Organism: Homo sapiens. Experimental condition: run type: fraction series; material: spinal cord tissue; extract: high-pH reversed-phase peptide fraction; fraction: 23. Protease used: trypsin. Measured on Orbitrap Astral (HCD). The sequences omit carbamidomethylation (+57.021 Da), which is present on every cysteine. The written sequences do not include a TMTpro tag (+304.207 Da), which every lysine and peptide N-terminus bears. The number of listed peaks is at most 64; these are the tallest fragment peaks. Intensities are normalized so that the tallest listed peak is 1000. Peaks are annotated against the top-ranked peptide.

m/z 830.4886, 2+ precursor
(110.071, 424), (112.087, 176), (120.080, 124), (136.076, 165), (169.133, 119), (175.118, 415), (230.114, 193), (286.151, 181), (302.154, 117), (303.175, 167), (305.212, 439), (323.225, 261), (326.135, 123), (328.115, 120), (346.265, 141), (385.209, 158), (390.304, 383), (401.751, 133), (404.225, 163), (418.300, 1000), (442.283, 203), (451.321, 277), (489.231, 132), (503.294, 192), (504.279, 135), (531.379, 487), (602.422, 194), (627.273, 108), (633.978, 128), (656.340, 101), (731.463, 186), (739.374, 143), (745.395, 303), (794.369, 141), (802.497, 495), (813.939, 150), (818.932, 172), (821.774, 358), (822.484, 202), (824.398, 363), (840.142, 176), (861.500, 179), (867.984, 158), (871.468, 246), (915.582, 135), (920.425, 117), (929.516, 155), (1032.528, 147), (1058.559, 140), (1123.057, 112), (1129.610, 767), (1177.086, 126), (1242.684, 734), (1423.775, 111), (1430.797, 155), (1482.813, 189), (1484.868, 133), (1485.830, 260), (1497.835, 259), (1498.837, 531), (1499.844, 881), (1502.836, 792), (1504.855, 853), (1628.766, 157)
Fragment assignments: 175.118 [y1 +R], 303.175 [y2 +Q], 404.225 [y3 +T], 503.294 [y4 +V], 745.395 [y6 +NQ], 929.516 [y8 +AL], 1058.559 [y9 +E], 1129.610 [y10 +A], 1242.684 [y11 +L], 418.300 [b1 +L], 531.379 [b2 +L], 602.422 [b3 +A], 731.463 [b4 +E], 802.497 [b5 +A], 915.582 [b6 +L], 286.151 [y2-NH3], 390.304 [a1], 385.209 [int. LAEA], 112.087 [imm R-NH3], 305.212 [tag ion]
First choice: LLAEALNQVTQR [99%]
Mods: only the fixed ones | Chemical formula: C66[13C]7H127N19[15N]2O22 | Calculated monoisotopic mass: 1658.9640 Da | Explained intensity: 40% | Bonds covered: 10 of 11 | Source protein: Protein kinase C delta type (PRKCD, Q05655) | Protein's organism: Homo sapiens | Precursor neutral mass: 1658.963 Da